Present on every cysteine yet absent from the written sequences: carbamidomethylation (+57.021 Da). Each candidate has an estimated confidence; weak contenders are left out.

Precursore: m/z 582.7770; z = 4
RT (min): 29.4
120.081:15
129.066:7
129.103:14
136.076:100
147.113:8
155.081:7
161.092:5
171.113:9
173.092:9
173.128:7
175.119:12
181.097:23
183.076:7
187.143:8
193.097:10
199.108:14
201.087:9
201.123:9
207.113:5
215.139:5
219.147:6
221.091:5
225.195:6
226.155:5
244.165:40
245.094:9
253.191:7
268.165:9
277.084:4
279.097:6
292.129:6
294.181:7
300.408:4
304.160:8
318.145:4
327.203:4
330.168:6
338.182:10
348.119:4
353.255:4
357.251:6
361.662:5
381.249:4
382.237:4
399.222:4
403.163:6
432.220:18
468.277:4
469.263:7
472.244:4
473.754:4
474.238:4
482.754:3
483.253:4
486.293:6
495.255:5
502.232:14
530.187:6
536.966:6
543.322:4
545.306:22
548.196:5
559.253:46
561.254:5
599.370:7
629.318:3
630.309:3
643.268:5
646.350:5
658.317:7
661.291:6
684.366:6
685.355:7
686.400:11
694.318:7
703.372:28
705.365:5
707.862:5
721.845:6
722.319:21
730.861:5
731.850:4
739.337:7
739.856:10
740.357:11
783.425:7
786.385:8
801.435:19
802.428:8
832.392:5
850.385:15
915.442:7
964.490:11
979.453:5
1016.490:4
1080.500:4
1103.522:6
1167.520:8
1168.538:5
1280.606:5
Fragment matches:
ion	m/z
y1 +R	175.119
y2 +E	304.160
y3 +Q	432.220
y4 +L	545.306
y5 +T	646.350
y6 +G	703.372
y8 +EM(ox)	979.453
y9 +T	1080.500
y10 +S	1167.520
y11 +L	1280.606
y13 2+ +PT	739.856
b2 +M(ox)P	245.094
b4 +SA	403.163
b5 +V	502.232
b6 +G	559.253
b7 +Y	722.319
b8 +Q	850.385
y5-NH3	629.318
y6-H2O	685.355
y7-H2O	832.392
y13-CH4SO 2+	707.862
y13-H2O 2+	730.861
b2-CH4SO	181.097
b6-CH4SO	495.255
b7-CH4SO	658.317
a5	474.238
a7	694.318
internal-PTLS	399.222
immonium Y	136.076
y13 2+ isotope	740.357
Candidate: M(ox)PSAVGYQPTLSTEM(ox)GTLQER
Posterior probability: 0.99
Close rivals: none in contention
Backbone bonds with an ion: 16 of 20
Source protein: ATP synthase subunit beta, chloroplastic (atpB, P19366)
Species: Arabidopsis thaliana
Observed mass: 2327.079 Da
Order not fixed by the main ion series: M1-P2, S3-A4, P9-T10, E14-M15

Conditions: The origin of the sample is Arabidopsis thaliana. Experimental condition: strain: Col-0; genotype: wild type; material: thylakoid stroma lamellae fraction. Cleavage enzyme: trypsin. MS instrument: Q Exactive | fragmentation: HCD.